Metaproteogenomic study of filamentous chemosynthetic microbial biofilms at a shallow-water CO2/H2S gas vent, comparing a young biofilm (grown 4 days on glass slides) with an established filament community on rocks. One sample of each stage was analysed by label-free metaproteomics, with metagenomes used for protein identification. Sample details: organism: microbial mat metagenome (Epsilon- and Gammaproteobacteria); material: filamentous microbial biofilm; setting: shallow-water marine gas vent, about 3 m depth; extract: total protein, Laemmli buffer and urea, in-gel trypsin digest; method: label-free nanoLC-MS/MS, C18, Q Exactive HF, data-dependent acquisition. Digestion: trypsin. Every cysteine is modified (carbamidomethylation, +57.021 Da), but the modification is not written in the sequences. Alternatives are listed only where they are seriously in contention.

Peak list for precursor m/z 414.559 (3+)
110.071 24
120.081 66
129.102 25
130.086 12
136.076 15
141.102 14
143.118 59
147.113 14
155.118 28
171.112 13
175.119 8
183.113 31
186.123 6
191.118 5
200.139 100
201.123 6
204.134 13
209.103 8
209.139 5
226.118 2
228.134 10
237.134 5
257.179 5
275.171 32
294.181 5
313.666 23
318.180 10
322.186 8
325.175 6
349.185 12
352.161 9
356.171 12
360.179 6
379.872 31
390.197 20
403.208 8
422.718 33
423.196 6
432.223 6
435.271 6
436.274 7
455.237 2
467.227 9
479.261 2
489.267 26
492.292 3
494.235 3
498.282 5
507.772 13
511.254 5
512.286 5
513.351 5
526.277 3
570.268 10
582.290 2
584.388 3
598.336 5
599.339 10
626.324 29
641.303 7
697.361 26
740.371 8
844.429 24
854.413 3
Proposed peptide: NIGIFAHVDAGK (0.99)
PTMs: none
Molecular formula: C56H88N16O16
Calculated mass: 1240.6564 Da
Intensity explained: 70%
Order not shown by the fragments: N1-I2
Marked peaks:
110.071 24 immonium H
120.081 66 immonium F
129.102 25 y_1-H2O
130.086 12 y_1-NH3
136.076 15 unknown
141.102 14 unknown
143.118 59 internal IG-CO
147.113 14 y_1
155.118 28 unknown
171.112 13 internal IG
175.119 8 unknown
183.113 31 unknown
186.123 6 y_2-H2O
191.118 5 unknown
200.139 100 a_2
201.123 6 unknown
204.134 13 y_2
209.103 8 internal AH
209.139 5 internal HV-CO
226.118 2 unknown
228.134 10 b_2
237.134 5 internal HV
257.179 5 unknown
275.171 32 y_3
294.181 5 unknown
313.666 23 y_6(2+)
318.180 10 internal GIF
322.186 8 unknown
325.175 6 unknown
349.185 12 y_7(2+)
352.161 9 internal HVD
356.171 12 internal FAH
360.179 6 unknown
379.872 31 unknown
390.197 20 y_4
403.208 8 unknown
422.718 33 y_8(2+)
423.196 6 internal AHVD
432.223 6 unknown
435.271 6 unknown
436.274 7 unknown
455.237 2 internal FAHV
467.227 9 unknown
479.261 2 y_9(2+)
489.267 26 y_5
492.292 3 unknown
494.235 3 unknown
498.282 5 unknown
507.772 13 y_10(2+)
511.254 5 b_10-NH3(2+)
512.286 5 unknown
513.351 5 unknown
526.277 3 unknown
570.268 10 unknown
582.290 2 unknown
584.388 3 unknown
598.336 5 b_6-H2O
599.339 10 unknown
626.324 29 y_6
641.303 7 unknown
697.361 26 y_7
740.371 8 unknown
844.429 24 y_8
854.413 3 unknown